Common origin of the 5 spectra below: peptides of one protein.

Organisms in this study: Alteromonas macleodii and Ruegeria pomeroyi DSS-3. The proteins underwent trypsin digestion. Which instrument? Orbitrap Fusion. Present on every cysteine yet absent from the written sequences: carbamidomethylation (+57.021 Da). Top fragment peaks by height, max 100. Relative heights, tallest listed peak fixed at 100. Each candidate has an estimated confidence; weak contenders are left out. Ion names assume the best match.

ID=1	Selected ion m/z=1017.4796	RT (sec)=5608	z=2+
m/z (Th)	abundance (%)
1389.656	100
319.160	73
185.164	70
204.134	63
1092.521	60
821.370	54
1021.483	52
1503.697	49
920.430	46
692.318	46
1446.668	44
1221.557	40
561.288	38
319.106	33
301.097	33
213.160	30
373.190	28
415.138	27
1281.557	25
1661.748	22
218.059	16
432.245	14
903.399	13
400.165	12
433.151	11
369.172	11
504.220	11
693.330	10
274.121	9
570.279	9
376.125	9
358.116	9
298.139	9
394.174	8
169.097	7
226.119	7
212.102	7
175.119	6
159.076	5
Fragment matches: 204.134 is y2, 319.160 is y3, 432.245 is y4, 561.288 is y5, 692.318 is y6, 821.370 is y7, 920.430 is y8, 1021.483 is y9, 1092.521 is y10, 1221.557 is y11, 1389.656 is y13, 1446.668 is y14, 1503.697 is y15, 1661.748 is y17, 213.160 is b2, 373.190 is b3, 903.399 is y8-NH3, 185.164 is a2, 159.076 is internal GT, 169.097 is internal PA, 212.102 is internal GGP, 218.059 is internal CG, 226.119 is internal GPA, 274.121 is internal IC, 298.139 is internal PAE, 301.097 is internal CGT-H2O, 319.106 is internal CGT, 376.125 is internal CGTG
Top hit: VICGTGGPAEATVEMEIDGK (0.99)

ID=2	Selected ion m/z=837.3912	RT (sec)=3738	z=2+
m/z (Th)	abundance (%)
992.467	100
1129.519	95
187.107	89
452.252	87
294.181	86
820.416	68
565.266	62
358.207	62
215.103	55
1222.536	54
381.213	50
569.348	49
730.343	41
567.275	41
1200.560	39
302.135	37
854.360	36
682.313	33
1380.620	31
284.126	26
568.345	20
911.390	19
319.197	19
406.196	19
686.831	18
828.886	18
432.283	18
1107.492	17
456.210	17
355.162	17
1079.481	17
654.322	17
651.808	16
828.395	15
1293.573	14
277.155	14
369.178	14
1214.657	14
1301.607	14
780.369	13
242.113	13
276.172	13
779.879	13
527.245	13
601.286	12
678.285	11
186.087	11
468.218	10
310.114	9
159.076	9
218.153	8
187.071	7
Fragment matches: 294.181 is y2, 381.213 is y3, 452.252 is y4, 567.275 is y5, 820.416 is y8, 468.218 is y9++, 992.467 is y10, 1129.519 is y11, 565.266 is y11++, 1200.560 is y12, 1301.607 is y13, 686.831 is y14++, 730.343 is y15++, 779.879 is y16++, 215.103 is b2, 302.135 is b3, 682.313 is b7, 854.360 is b9, 911.390 is b10, 1107.492 is b12, 1222.536 is b13, 1293.573 is b14, 1380.620 is b15, 276.172 is y2-H2O, 277.155 is y2-NH3, 284.126 is b3-H2O, 355.162 is b4-H2O, 456.210 is b5-H2O, 527.245 is b6-H2O, 187.107 is a2, 654.322 is a7, 828.395 is precursor-H2O++, 828.886 is precursor-NH3++, 159.076 is internal SA, 187.071 is internal DA, 310.114 is internal HGD, 369.178 is internal DGPV
Top hit: DVSATAHGDGPVDASFK (0.99)

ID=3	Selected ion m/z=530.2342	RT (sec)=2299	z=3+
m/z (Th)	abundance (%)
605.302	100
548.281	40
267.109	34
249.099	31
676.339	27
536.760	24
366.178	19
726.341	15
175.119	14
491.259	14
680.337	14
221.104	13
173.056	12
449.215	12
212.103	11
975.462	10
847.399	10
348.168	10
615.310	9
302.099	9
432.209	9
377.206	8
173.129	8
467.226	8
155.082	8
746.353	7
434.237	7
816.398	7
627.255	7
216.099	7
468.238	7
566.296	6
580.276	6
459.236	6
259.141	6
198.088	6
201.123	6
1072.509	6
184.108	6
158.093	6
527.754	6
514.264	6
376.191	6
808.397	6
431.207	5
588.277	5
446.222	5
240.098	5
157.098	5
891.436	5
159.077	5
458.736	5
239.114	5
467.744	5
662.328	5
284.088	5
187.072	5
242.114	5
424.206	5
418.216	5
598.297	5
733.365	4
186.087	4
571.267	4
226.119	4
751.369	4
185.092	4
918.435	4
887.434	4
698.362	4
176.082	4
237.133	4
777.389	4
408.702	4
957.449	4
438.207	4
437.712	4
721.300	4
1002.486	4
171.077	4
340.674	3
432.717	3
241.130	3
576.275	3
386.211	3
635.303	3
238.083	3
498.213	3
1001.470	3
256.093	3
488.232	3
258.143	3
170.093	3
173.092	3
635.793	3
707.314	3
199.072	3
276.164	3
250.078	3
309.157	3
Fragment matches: 377.206 is y3, 514.264 is y4, 615.310 is y5, 746.353 is y6, 847.399 is y7, 424.206 is y7++, 918.435 is y8, 975.462 is y9, 488.232 is y9++, 1072.509 is y10, 536.760 is y10++, 580.276 is y11++, 173.056 is b2, 302.099 is b3, 258.143 is y2-H2O, 957.449 is y9-H2O, 527.754 is y10-H2O++, 571.267 is y11-H2O++, 635.303 is y12-H2O++, 635.793 is y12-NH3++, 284.088 is b3-H2O
Top hit: DGEQSPGATMTHTEK (0.99)
Another precursor seems to contribute: EHVTVNAGTAGGGGTTR, charge 3, m/z 528.93; its peaks: 175.119 is y1, 267.109 is b2, 366.178 is b3, 434.237 is y4, 467.226 is b4, 491.259 is y5, 548.281 is y6, 566.296 is b5, 605.302 is y7, 676.339 is y8, 680.337 is b6, 777.389 is y9, 808.397 is b8

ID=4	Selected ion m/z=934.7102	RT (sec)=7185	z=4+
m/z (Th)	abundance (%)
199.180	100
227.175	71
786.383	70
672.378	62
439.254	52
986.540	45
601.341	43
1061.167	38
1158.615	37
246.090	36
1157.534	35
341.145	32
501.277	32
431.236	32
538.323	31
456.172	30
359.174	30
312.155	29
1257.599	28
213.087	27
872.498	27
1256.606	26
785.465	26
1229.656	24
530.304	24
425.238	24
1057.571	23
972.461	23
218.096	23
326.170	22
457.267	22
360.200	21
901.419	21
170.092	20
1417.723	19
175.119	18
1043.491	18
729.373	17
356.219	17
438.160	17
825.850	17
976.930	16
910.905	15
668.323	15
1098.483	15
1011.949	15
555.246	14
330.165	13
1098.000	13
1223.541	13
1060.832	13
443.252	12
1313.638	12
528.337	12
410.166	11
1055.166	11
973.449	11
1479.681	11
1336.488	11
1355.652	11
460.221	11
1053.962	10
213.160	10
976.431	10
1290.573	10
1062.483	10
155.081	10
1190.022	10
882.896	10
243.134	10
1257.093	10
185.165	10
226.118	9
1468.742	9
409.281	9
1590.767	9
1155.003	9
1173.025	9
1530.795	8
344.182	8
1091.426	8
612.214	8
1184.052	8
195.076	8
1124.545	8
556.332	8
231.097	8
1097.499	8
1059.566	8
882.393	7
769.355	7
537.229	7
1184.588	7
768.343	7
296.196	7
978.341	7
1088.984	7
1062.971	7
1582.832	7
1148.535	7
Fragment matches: 175.119 is y1, 360.200 is y4, 431.236 is y5, 530.304 is y6, 601.341 is y7, 672.378 is y8, 785.465 is y9, 872.498 is y10, 986.540 is y11, 1057.571 is y12, 1158.615 is y13, 1229.656 is y14, 1417.723 is y16, 1530.795 is y17, 1097.499 is y22++, 1257.093 is y25++, 1313.638 is y26++, 1590.767 is y32++, 1060.832 is y32+++, 227.175 is b2, 356.219 is b3, 457.267 is b4, 556.332 is b5, 1088.984 is y22-NH3++, 439.254 is b4-H2O, 538.323 is b5-H2O, 199.180 is a2, 528.337 is a5, 155.081 is internal PG, 185.165 is internal VI-CO, 213.087 is internal ET-H2O, 213.160 is internal VI, 226.118 is internal PGA, 231.097 is internal ET, 243.134 is internal IE, 312.155 is internal ETV-H2O, 326.170 is internal IET-H2O, 330.165 is internal ETV, 341.145 is internal PGAD, 344.182 is internal IET, 443.252 is internal IETV, 456.172 is internal PGADD, 1061.167 is y32+++ isotope, 1098.000 is y22++ isotope, 1257.599 is y25++ isotope
Top hit: LIETVPGADDVIFATHCHNDLGMATANSLAAVAGGAR (0.99)

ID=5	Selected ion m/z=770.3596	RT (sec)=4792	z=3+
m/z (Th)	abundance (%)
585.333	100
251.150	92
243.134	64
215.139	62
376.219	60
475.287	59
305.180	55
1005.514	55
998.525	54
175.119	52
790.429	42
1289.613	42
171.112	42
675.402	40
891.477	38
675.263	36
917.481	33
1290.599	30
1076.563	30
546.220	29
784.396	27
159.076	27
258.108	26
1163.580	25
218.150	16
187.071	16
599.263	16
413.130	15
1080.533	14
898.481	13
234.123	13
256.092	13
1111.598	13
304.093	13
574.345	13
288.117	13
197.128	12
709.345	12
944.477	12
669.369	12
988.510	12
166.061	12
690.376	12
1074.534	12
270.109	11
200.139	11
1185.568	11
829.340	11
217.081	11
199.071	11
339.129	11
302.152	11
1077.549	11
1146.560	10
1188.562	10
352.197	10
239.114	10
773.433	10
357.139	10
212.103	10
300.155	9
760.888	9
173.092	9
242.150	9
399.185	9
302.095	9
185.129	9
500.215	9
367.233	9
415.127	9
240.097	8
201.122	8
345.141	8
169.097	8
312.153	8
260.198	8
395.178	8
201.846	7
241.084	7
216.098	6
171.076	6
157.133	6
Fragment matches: 218.150 is y2, 305.180 is y3, 376.219 is y4, 475.287 is y5, 675.402 is y7, 790.429 is y8, 891.477 is y9, 1005.514 is y10, 1076.563 is y11, 1163.580 is y12, 243.134 is b2, 675.263 is b6, 200.139 is y2-H2O, 201.122 is y2-NH3, 1146.560 is y12-NH3, 215.139 is a2, 270.109 is internal TGE-H2O, 288.117 is internal TGE, 302.095 is internal EDG, 302.152 is internal GMI, 304.093 is internal DGM, 345.141 is internal GESA
Top hit: LEEDGMIATGESANTDTVVASAK (0.90)
Another precursor seems to contribute: GIEQITLDSGAGHLK, charge 2, m/z 769.91; its peaks: 171.112 is b2, 260.198 is y2, 300.155 is b3, 669.369 is y7, 784.396 is y8, 998.525 is y10

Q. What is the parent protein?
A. 2-isopropylmalate synthase (leuA, Q5LWC0, Ruegeria pomeroyi).

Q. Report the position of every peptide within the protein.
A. DGEQSPGATMTHTEK (19-33), LIETVPGADDVIFATHCHNDLGMATANSLAAVAGGAR (191-227), VICGTGGPAEATVEMEIDGK (401-420), DVSATAHGDGPVDASFK (421-437), LEEDGMIATGESANTDTVVASAK (471-493).

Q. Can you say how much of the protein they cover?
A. Coverage: 112 of 524 residues, 21%.